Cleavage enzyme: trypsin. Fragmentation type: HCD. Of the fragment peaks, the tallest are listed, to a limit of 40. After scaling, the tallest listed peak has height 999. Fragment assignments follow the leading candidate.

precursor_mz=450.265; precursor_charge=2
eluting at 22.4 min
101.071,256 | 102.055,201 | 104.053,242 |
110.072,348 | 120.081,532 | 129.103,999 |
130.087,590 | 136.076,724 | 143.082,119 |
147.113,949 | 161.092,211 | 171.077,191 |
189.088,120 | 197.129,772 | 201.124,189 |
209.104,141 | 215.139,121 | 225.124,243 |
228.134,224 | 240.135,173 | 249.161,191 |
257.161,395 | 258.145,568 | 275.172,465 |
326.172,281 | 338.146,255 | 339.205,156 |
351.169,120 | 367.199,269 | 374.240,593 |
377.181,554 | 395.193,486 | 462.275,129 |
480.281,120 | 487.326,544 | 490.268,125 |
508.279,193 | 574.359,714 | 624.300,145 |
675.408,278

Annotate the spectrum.
y1+ at 147.113, y3+ at 374.240, y4+ at 487.326, b2+ at 201.124, y1-H2O+ at 129.103, y1-NH3+ at 130.087, b4-H2O+ at 395.193, b5-H2O+ at 508.279, PDL internal at 326.172

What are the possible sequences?
- ISPDLNIK (0.95)

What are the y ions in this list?
y1, y3 and y4.

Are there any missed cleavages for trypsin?
None.

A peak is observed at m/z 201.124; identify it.
Peak m/z 201.124 -> b2+: the first 2 residues (IS), charge 1+.